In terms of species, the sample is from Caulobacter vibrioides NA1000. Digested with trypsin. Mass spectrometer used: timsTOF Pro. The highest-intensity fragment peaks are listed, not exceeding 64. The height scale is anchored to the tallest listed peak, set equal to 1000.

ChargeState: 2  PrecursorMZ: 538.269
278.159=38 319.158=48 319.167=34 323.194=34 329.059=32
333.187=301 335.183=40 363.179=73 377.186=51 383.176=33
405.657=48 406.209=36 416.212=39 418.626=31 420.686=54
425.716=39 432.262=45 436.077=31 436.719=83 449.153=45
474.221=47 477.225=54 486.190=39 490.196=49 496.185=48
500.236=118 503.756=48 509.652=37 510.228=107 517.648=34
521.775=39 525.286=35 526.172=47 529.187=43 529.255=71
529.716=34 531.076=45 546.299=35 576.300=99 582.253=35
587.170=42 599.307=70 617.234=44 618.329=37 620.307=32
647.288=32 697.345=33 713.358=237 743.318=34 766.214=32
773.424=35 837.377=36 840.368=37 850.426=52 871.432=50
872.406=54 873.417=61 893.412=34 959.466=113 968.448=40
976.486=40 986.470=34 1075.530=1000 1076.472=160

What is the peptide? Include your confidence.
GPAHHVSADGK, probability 0.99

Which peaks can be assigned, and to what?
p	1075.530
y7	713.358
b5	500.236
y6	576.300
b4	363.179
p-H2O²⁺	529.255
b6	599.307
y5	477.225
b9	872.406
y8	850.426
y3	319.158
a4	335.183
y8²⁺	425.716